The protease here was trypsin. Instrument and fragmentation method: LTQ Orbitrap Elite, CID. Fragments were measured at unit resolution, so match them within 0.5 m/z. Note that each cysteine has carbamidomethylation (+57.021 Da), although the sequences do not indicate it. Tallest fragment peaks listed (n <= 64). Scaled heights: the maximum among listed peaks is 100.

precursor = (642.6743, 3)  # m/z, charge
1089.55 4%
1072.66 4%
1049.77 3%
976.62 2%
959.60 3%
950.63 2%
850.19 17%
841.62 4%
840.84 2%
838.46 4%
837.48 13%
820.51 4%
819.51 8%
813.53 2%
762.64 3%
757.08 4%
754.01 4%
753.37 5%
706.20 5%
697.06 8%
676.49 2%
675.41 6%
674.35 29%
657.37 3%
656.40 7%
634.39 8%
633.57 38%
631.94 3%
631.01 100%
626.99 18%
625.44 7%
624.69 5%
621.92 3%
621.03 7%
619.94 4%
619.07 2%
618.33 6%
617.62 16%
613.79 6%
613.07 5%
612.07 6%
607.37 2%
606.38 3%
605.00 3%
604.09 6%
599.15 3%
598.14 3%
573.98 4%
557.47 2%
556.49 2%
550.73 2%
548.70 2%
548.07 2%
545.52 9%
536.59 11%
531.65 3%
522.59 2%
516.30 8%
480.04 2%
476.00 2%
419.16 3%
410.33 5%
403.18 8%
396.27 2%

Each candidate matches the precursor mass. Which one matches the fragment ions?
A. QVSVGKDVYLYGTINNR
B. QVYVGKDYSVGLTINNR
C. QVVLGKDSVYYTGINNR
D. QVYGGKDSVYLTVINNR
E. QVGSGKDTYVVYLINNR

A

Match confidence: 0.99
Annotated peaks:
ion	m/z
y(3)	403.18
y(4)	516.30
b(10)-18(2+)	536.59
b(10)(2+)	545.52
y(9)(2+)	557.47
b(11)(2+)	626.99
y(6)-18	656.40
y(6)	674.35
y(6) 13C	675.41
y(13)(2+)	757.08
b(8)	813.53
b(15)(2+) or y(7)-18	819.51
y(7)	837.48
y(7) 13C	838.46
y(15)(2+)	850.19
y(8)	950.63
b(9)	976.62
b(10)	1089.55